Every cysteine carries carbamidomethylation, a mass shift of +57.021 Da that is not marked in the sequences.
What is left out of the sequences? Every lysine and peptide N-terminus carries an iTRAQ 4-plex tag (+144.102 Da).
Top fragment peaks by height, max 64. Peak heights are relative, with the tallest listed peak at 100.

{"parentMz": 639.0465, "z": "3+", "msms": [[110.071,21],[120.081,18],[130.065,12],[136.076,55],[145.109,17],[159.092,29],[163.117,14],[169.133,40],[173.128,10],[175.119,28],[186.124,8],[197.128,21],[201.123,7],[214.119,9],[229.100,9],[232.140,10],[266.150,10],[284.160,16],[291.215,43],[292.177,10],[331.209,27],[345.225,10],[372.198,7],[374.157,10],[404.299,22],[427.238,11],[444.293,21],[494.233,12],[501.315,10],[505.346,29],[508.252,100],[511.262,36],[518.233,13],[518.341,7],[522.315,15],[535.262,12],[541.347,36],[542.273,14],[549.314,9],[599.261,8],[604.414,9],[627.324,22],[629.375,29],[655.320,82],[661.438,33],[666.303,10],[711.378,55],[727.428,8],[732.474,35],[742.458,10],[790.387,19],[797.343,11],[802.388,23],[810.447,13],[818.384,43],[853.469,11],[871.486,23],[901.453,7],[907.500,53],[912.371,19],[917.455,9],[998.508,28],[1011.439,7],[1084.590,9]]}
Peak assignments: 145.109 tag ion, 159.092 Imm-W, 232.140 b1, 291.215 y1, 331.209 b2, 404.299 y2, 505.346 y3, 541.347 b4, 604.414 y4, 661.438 y5, 727.428 b5, 732.474 y6, 853.469 b7-H2O, 871.486 b7, 1084.590 b9
Top hit: SVPIWSGVNVAGVTLK
Confidence: secure
Modifications: only the fixed ones; Monoisotopic mass: 1914.1182 Da; Error: -0.3 ppm; Intensity explained: 25%; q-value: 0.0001; Protein: L-lactate dehydrogenase C chain (Ldhc, P00342); Neutral mass: 1914.118 Da

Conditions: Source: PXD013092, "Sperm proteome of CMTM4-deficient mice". Sampled organism(s): Mus musculus. Experimental condition: material: sperm; itraq mix: Cmtm4 knockout and wild type. Proteins were proteolysed with trypsin. Recorded on Q Exactive.